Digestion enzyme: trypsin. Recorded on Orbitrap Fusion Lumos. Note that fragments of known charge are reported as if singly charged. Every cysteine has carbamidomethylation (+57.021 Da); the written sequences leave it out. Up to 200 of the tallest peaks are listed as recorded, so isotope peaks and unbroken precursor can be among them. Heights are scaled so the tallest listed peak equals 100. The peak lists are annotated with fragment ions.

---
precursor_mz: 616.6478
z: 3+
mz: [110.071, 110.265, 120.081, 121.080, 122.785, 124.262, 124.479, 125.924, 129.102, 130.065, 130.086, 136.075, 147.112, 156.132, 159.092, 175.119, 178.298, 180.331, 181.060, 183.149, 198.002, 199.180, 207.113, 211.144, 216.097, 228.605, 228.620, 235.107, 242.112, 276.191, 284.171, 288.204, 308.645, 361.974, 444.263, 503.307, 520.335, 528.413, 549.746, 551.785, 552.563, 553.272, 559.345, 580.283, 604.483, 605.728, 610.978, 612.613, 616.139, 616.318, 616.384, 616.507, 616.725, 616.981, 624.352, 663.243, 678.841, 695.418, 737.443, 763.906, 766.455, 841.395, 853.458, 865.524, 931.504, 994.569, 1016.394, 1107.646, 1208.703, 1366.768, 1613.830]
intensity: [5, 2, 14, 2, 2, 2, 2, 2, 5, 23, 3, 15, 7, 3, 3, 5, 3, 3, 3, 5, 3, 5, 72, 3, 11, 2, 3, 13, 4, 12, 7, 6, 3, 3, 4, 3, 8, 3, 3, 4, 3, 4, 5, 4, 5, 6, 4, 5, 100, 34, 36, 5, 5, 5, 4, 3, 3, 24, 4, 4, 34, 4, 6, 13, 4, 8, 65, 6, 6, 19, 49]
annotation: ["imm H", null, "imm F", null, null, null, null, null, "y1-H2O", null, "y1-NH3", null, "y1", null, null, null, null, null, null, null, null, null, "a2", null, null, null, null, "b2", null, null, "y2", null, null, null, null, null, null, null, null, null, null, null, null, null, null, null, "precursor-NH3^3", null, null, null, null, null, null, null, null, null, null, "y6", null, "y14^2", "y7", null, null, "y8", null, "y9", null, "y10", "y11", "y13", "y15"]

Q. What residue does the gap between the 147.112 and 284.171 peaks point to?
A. The observed gap, 137.059, agrees with the residue mass of histidine (H), 137.059.

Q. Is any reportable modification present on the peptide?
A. Modifications to report: none.

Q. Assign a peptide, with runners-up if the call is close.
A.
#1 SFSCSATLEVAGQLIHK | very strong